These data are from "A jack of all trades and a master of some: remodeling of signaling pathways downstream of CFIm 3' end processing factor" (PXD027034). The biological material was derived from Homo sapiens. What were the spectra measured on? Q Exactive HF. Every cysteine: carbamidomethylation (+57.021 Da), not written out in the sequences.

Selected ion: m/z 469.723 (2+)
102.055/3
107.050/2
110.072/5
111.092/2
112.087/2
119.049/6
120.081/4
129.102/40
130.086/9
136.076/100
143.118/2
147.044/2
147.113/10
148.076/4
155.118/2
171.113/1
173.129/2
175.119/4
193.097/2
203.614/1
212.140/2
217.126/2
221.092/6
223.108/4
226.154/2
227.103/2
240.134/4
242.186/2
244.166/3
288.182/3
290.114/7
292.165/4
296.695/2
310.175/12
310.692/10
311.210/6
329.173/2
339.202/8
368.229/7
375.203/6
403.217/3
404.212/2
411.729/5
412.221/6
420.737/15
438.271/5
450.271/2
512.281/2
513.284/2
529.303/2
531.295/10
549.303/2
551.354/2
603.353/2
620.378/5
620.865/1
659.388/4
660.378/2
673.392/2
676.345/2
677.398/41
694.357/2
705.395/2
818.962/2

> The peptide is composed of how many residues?
It has 7 residues.

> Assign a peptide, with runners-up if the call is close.
YGS[Phospho]LKYK (prob. 99%)

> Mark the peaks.
147.113 y(1), 310.175 y(2), 438.271 y(3), 551.354 y(4), 221.092 b(2), 129.102 y(1)-H2O, 130.086 y(1)-NH3, 292.165 y(2)-H2O, 620.378 y(5)-H3PO4, 310.692 y(5)-H3PO4 2+, 677.398 y(6)-H3PO4, 339.202 y(6)-H3PO4 2+, 290.114 b(3)-H3PO4, 531.295 b(5)-H3PO4, 694.357 b(6)-H3PO4, 193.097 a(2), 420.737 prec-H3PO4 2+, 242.186 internal LK, 136.076 immonium Y